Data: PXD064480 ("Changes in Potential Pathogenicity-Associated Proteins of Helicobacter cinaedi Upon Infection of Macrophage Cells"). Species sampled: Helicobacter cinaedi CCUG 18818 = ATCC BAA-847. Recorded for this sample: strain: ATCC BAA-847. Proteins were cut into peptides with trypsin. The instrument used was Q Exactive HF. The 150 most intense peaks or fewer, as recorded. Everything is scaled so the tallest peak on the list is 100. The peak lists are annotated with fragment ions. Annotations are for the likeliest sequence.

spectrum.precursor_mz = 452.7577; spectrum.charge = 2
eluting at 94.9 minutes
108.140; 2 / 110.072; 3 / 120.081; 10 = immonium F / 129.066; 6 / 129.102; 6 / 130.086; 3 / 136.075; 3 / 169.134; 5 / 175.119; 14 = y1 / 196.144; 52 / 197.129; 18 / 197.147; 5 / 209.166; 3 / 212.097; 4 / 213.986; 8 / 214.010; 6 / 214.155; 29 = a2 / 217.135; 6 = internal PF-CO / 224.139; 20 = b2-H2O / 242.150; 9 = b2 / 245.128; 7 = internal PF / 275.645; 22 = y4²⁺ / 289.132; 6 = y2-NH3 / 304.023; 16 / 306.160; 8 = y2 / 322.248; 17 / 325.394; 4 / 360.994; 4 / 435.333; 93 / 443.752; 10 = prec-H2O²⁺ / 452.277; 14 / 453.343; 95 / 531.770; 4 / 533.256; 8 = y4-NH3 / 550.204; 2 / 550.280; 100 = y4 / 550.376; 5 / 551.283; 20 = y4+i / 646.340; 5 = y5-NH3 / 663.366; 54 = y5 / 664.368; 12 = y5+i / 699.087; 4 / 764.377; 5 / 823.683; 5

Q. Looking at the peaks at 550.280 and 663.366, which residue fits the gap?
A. Gap of 113.086 observed, consistent with residue mass 113.084 for leucine or isoleucine (L/I).

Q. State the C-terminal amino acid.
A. Arginine, i.e. R.

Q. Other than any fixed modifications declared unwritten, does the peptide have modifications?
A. No, none.

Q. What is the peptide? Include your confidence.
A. QILPFMR - confident, 99%